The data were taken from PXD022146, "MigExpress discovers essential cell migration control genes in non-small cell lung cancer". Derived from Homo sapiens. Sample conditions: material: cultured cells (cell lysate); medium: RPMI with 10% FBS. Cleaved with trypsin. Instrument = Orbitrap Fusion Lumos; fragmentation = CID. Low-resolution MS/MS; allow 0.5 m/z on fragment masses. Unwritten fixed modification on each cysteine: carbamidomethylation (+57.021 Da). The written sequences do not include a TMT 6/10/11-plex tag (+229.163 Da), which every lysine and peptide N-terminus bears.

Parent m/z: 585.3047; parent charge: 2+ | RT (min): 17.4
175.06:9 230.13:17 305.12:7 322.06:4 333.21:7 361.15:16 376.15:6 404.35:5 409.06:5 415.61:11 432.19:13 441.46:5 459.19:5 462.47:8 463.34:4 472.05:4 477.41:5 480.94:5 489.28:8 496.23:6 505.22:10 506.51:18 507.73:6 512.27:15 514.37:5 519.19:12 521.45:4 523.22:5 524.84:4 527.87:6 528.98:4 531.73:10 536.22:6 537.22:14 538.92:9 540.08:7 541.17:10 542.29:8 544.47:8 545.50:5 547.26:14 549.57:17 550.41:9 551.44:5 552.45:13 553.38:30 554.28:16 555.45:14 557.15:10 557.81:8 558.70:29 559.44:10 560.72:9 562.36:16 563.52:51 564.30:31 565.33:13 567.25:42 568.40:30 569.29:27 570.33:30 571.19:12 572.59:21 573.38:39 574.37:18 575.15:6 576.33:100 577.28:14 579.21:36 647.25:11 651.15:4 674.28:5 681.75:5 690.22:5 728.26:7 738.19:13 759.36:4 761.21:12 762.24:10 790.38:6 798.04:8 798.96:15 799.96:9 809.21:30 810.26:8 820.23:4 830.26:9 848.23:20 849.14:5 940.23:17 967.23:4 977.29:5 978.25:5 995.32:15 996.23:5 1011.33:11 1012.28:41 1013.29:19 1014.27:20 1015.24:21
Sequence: MASQNSFR
Confidence in the match: 0.99
PTMs: only the fixed ones | Theoretical neutral mass: 1168.5862 Da | Error: +7.4 ppm | Explained intensity: 23% | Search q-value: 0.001 | Observed mass: 1168.595 Da | Order taken from the database: none
Peak labels: y1+ (175.06), y2-NH3+ (305.12), y2+ (322.06), a1+ (333.21), b1+ (361.15), a2+ (404.35), b2+ (432.19), y4-H2O+ (505.22), b3+ (519.19), y4+ (523.22), precursor-H2O++ (576.33), b4+ (647.25), y6+ (738.19), b5+ (761.21), y7+ (809.21), y7+ iso1 (810.26), b6+ (848.23), b6+ iso1 (849.14), b7+ (995.32), b7+ iso1 (996.23)